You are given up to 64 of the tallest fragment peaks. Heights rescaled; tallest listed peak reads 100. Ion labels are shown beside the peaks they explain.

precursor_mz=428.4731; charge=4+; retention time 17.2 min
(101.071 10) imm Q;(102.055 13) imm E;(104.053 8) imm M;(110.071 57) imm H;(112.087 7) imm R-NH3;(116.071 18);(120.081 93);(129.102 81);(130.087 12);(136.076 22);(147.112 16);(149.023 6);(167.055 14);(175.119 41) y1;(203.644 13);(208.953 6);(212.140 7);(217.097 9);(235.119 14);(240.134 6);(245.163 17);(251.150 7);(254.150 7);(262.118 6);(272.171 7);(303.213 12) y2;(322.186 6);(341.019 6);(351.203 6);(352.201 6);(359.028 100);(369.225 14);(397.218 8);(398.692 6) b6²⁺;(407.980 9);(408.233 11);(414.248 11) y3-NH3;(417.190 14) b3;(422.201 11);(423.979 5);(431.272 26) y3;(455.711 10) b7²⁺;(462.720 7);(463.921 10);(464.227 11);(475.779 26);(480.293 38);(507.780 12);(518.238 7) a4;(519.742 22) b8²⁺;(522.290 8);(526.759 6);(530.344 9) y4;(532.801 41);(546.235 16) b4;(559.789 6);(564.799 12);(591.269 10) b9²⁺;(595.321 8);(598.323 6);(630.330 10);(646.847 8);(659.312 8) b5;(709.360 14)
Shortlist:
* RMEELHNQE[+14.0157]VQKR 0.90
Modifications: methylation on E9; Theoretical neutral mass: 1709.8631 Da; Precursor error: +0.1 ppm; Matched intensity: 27%; Cleavages seen: 10 of 12; Source protein: Non-POU domain-containing octamer-binding protein (NONO, Q15233); Location: 325-337; Protein's organism: Homo sapiens; Order not shown by the fragments: R1-E3

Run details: Species: Homo sapiens. Sample details: treatment: untreated. Digested with trypsin. Mass spectrometer Orbitrap Exploris 240, fragmentation HCD.